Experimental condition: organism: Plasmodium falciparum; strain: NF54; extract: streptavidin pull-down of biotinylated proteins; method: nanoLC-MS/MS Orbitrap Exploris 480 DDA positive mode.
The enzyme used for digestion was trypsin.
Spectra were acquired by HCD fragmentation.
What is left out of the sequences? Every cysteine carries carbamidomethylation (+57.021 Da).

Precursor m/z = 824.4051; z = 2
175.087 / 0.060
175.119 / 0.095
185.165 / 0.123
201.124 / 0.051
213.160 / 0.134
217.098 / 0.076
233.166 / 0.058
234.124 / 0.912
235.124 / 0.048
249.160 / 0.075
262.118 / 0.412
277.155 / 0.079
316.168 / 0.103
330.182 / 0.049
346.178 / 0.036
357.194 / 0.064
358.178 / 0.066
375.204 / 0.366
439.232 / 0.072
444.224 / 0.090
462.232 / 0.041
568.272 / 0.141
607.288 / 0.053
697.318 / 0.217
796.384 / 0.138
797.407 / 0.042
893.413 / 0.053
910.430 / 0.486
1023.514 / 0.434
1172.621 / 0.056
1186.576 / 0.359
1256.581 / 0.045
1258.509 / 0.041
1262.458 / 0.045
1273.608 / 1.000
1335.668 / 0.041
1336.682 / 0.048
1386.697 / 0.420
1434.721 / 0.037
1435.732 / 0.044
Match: NFLSYLNVEEYTR, firm
Modified residues: none
Molecular formula: C75H110N18O24
Theoretical neutral mass: 1646.7940 Da
Precursor error: +1.0 ppm
Matched peaks:
| m/z | ion |
|---|---|
| 175.119 | y1+ |
| 439.232 | y3+ |
| 568.272 | y4+ |
| 697.318 | y5+ |
| 796.384 | y6+ |
| 910.430 | y7+ |
| 1023.514 | y8+ |
| 1186.576 | y9+ |
| 1273.608 | y10+ |
| 1386.697 | y11+ |
| 262.118 | b2+ |
| 375.204 | b3+ |
| 462.232 | b4+ |
| 1256.581 | y10-NH3+ |
| 357.194 | b3-H2O+ |
| 358.178 | b3-NH3+ |
| 444.224 | b4-H2O+ |
| 607.288 | b5-H2O+ |
| 234.124 | a2+ |
| 201.124 | LS internal |
| 249.160 | YL-CO internal |
| 277.155 | YL internal |